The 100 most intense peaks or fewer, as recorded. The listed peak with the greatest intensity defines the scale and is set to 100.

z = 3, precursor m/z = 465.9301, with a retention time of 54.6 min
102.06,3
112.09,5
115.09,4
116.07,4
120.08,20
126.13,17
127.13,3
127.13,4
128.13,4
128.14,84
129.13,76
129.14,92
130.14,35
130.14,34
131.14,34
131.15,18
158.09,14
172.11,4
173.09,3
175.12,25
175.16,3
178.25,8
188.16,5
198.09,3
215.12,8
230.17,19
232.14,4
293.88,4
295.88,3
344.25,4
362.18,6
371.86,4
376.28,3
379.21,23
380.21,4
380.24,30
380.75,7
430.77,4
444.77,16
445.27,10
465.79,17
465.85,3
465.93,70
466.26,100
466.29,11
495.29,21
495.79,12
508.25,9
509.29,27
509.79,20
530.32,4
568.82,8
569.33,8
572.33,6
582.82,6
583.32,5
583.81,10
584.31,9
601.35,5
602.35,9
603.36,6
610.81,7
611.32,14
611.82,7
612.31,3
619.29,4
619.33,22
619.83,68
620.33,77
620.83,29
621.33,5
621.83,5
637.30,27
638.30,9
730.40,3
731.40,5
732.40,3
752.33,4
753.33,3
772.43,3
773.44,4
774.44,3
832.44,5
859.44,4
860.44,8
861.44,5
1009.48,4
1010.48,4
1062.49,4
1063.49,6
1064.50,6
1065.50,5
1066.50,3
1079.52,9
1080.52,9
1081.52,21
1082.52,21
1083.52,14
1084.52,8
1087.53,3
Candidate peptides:
* [TMT6plex]-GK[TMT6plex]DEEFGR: 0.99
Mods: a TMT 6/10/11-plex tag on the N-terminus and a TMT 6/10/11-plex tag on K2 | Calculated mass: 1394.7560 Da | Share of listed intensity explained: 60% | Cleavages seen: 6 of 7 | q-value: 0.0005 | Cleavage: one end was not made by the enzyme | Order not fixed by the main ion series: G1-K2
Annotation: 102.06 is immonium E, 112.09 is immonium R-17, 120.08 is immonium F, 126.13 is tag reporter, 127.13 is tag reporter, 127.13 is tag reporter, 128.13 is tag reporter, 128.14 is tag reporter, 129.13 is tag reporter, 129.14 is tag reporter, 130.14 is tag reporter, 130.14 is tag reporter, 131.14 is tag reporter, 131.15 is tag reporter, 158.09 is y1-17, 175.12 is y1, 215.12 is y2-17, 230.17 is cleaved tag, 232.14 is y2, 362.18 is y3-17, 379.21 is y3, 380.21 is y3 13C, 380.24 is b3^2, 380.75 is b3^2 13C, 444.77 is b4^2, 445.27 is b4^2 13C, 465.93 is parent^3, 466.26 is parent^3 13C, 508.25 is y4, 509.29 is b5^2, 509.79 is b5^2 13C, 582.82 is b6^2, 583.32 is b6^2 13C, 619.29 is y5-18, 637.30 is y5, 638.30 is y5 13C, 752.33 is y6, 753.33 is y6 13C

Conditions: Origin (species): Desulfitobacterium hafniense DCB-2. Experimental condition: strain: DCB-2; material: cells; extract: OFF-Gel peptide fraction; fraction: 03. Proteins were cut into peptides with trypsin. Spectra from Orbitrap Fusion Lumos, fragmentation method HCD.